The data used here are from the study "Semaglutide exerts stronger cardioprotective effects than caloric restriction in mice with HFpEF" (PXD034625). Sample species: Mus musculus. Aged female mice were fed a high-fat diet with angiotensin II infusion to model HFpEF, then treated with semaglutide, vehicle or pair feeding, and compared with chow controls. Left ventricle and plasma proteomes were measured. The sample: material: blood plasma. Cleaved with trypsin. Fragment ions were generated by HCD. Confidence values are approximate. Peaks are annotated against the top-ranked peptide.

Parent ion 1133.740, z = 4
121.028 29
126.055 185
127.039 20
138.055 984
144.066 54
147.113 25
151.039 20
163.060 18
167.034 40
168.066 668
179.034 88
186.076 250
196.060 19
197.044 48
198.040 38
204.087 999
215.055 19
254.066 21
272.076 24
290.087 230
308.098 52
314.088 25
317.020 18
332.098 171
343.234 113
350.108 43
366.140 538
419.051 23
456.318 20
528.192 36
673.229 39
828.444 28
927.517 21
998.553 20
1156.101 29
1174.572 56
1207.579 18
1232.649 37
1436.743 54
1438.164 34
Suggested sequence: no peptide assigned